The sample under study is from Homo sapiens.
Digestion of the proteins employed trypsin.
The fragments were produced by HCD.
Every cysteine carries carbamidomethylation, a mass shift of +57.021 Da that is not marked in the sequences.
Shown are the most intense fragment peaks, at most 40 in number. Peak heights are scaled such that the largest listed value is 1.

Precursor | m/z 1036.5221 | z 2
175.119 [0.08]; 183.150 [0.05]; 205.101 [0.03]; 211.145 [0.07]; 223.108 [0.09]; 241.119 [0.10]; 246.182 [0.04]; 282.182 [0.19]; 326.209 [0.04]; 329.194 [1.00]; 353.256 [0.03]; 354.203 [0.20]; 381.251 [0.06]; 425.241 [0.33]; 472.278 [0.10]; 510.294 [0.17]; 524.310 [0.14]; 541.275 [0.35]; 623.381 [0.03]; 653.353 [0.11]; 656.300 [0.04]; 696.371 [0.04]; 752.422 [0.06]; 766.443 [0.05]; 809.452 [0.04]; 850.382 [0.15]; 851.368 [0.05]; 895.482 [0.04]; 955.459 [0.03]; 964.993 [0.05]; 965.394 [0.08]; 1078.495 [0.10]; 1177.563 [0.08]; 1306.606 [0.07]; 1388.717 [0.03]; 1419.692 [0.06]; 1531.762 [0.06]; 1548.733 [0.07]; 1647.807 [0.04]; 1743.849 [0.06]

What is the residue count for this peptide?
Peptide length = 19 residues.

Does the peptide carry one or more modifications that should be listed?
Yes. On the peptide: acetylation on the N-terminus.

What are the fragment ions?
[(175.12, "y1"), (329.19, "y3"), (541.28, "y5"), (656.30, "y6"), (850.38, "y8"), (1078.50, "y10"), (1177.56, "y11"), (1306.61, "y12"), (1419.69, "y13"), (1548.73, "y14"), (1647.81, "y15"), (964.99, "y18++"), (241.12, "b2"), (354.20, "b3"), (425.24, "b4"), (524.31, "b5"), (653.35, "b6"), (766.44, "b7"), (895.48, "b8"), (1531.76, "b14"), (1743.85, "b16"), (223.11, "b2-H2O"), (326.21, "a3"), (183.15, "internal PL-CO"), (211.15, "internal PL"), (282.18, "internal PLA"), (381.25, "internal PLAV"), (510.29, "internal PLAVE"), (623.38, "internal PLAVEL")]

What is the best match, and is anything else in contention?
{"[Acetyl]-TPLAVELEVLDGHDPDPGR": 0.99}